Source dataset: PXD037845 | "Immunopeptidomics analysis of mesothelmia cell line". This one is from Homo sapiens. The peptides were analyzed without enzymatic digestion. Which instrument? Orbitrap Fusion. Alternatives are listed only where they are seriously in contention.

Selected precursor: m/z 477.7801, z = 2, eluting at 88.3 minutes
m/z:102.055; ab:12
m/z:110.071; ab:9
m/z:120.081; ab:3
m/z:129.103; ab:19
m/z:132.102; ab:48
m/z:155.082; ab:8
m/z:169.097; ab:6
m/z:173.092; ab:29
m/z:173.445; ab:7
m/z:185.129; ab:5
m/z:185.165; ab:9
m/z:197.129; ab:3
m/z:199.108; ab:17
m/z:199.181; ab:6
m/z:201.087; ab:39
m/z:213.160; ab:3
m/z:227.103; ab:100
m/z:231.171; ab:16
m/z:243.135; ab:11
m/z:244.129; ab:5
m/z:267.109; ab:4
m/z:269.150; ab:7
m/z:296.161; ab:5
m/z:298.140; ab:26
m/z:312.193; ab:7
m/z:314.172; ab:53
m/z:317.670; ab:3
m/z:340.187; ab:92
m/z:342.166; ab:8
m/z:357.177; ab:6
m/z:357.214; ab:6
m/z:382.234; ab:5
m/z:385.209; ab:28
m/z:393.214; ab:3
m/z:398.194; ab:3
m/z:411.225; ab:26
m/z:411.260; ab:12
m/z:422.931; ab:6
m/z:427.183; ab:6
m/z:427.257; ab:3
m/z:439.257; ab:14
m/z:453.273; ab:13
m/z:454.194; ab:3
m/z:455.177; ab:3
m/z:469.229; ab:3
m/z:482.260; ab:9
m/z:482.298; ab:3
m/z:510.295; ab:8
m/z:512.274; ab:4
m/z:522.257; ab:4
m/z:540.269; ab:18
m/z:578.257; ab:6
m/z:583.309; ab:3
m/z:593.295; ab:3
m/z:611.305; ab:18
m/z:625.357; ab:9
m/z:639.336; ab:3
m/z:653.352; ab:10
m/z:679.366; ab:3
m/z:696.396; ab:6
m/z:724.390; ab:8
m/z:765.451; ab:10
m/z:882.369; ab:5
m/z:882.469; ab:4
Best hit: PEILGVDVI
Estimated confidence: confident
Modifications: none | Elemental formula: C44H75N9O14 | Calculated mass: 953.5433 Da | Bonds covered: 6 of 8 | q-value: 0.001 | Protein match: Spermatogenesis-associated protein 31H1 (SPATA31H1, Q68DN1) | Protein positions: 813-821 | Measured neutral mass: 953.546 Da | Residues the ladder does not order: P1-E2, V6-D7
Fragment ions: [(132.102, "y1+"), (231.171, "y2+"), (227.103, "b2+"), (340.187, "b3+"), (453.273, "b4+"), (510.295, "b5+"), (724.390, "b7+"), (213.160, "y2-H2O+"), (427.257, "y4-H2O+"), (199.108, "a2+"), (312.193, "a3+"), (482.298, "a5+"), (696.396, "a7+"), (314.172, "internal VDV"), (385.209, "internal LGVD"), (102.055, "imm(E)")]